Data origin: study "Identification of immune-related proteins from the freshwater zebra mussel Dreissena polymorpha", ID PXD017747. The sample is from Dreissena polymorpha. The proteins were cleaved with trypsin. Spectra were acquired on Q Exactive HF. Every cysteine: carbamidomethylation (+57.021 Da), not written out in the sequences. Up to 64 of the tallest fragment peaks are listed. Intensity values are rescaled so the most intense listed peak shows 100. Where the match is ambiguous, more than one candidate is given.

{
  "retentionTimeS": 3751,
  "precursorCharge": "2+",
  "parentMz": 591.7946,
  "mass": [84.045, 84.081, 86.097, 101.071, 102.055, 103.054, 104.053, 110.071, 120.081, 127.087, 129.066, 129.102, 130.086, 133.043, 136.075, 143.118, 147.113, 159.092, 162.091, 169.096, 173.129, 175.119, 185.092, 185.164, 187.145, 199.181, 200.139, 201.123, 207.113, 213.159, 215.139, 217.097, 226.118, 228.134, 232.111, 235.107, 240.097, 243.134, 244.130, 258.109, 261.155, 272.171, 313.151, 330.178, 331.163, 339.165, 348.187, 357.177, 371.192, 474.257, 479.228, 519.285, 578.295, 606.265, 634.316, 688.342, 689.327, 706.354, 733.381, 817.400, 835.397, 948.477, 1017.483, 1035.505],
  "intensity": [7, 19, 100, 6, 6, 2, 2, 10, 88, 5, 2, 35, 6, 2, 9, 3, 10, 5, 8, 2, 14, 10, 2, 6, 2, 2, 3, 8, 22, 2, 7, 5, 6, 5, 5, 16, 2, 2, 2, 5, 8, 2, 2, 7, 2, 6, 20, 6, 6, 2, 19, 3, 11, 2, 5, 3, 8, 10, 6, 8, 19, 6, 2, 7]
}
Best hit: FSIEQVMSNK - 0.99
Chemical formula: C51H83N13O17S | Precursor mass error: -0.3 ppm | Matched intensity: 83% | Bonds covered: 9 of 9 | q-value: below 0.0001 | Protein's organism: Dreissena polymorpha | Stretches of unproven order: none
Fragment assignments:
- 147.11: y1+
- 261.16: y2+
- 479.23: y4+
- 578.30: y5+
- 706.35: y6+
- 948.48: y8+
- 1035.51: y9+
- 235.11: b2+
- 348.19: b3+
- 835.40: b7+
- 129.10: y1-H2O+
- 130.09: y1-NH3+
- 244.13: y2-NH3+
- 331.16: y3-NH3+
- 688.34: y6-H2O+
- 689.33: y6-NH3+
- 217.10: b2-H2O+
- 330.18: b3-H2O+
- 817.40: b7-H2O+
- 207.11: a2+
- 173.13: int. SI-CO
- 200.14: int. QV-CO
- 201.12: int. SI
- 215.14: int. IE-CO
- 228.13: int. QV
- 240.10: int. EQ-H2O
- 243.13: int. IE
- 258.11: int. EQ
- 339.17: int. EQV-H2O
- 357.18: int. EQV
- 371.19: int. IEQ
- 84.05: imm E-H2O
- 84.08: imm K-NH3
- 86.10: imm L/I
- 101.07: imm Q
- 102.06: imm E
- 104.05: imm M
- 120.08: imm F